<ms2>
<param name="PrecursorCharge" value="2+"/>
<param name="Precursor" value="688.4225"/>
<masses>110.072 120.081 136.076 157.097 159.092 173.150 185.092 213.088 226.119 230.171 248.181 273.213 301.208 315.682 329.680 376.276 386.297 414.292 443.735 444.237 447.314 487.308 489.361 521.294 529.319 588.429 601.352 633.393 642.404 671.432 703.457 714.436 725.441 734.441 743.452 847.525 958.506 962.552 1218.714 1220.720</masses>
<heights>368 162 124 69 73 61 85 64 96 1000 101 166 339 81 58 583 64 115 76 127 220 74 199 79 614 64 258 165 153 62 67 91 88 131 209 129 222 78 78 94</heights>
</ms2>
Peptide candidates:
  [TMT6plex]-AIN[Deamidated]LTWAK[TMT6plex] (confident, 99%)
Mods: a TMT 6/10/11-plex tag on the N-terminus, deamidation on N3 and a TMT 6/10/11-plex tag on K8
Molecular formula: C59[13C]8H108N12[15N]2O16
Precursor error: +2.0 ppm
Share of listed intensity explained: 60%
Bonds covered: 7 of 7
Protein match: Protein sidekick-2 (Sdk2, Q6V4S5)
Residues: 611-618
Protein's organism: Mus musculus
Precursor neutral mass: 1374.830 Da
Matched peaks:
mz,ion
159.092,imm. W
230.171,tag ion
273.213,a1+
301.208,b1+
376.276,y1+
386.297,a2+
414.292,b2+
447.314,y2+
529.319,b3+
633.393,y3+
642.404,b4+
725.441,b5-H2O+
734.441,y4+
743.452,b5+
847.525,y5+
962.552,y6+

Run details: This sample is of Mus musculus origin. Sample conditions: strain: C57BL/6J; material: pancreatic islets.